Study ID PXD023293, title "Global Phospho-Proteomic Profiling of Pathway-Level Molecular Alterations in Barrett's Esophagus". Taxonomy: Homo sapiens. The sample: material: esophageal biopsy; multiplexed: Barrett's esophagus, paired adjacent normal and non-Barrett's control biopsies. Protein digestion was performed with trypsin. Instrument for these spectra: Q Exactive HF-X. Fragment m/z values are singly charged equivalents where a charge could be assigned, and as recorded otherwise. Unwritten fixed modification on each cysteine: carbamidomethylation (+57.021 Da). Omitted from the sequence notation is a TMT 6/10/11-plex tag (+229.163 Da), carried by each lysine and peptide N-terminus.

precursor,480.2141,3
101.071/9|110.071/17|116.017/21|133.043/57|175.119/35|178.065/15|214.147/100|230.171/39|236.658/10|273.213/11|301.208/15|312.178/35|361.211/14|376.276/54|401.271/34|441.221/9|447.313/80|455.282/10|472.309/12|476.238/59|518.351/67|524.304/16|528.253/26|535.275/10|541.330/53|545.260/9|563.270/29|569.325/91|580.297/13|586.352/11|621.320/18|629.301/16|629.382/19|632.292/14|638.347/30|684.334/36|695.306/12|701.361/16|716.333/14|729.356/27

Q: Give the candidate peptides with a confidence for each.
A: MDSCSTSEHR (confidence 99%)

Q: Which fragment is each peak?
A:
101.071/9 ?|110.071/17 Imm-H|116.017/21 ?|133.043/57 Imm-C(cam)|175.119/35 y1|178.065/15 ?|214.147/100 ?|230.171/39 tag ion|236.658/10 ?|273.213/11 ?|301.208/15 ?|312.178/35 y2|361.211/14 b1|376.276/54 ?|401.271/34 ?|441.221/9 y3|447.313/80 ?|455.282/10 ?|472.309/12 ?|476.238/59 b2|518.351/67 ?|524.304/16 ?|528.253/26 y4|535.275/10 a3|541.330/53 ?|545.260/9 b3-18|563.270/29 b3|569.325/91 ?|580.297/13 ?|586.352/11 ?|621.320/18 ?|629.301/16 y5|629.382/19 ?|632.292/14 ?|638.347/30 ?|684.334/36 ?|695.306/12 ?|701.361/16 ?|716.333/14 y6|729.356/27 ?

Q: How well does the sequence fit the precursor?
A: Theoretical m/z = 480.2133, thus error = +1.7 ppm.

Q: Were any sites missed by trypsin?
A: Missed cleavages: none.

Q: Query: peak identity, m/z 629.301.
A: m/z 629.301 is due to y5, that is, the last 5 residues (TSEHR), charge 1+.

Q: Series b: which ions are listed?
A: b1, b2 and b3.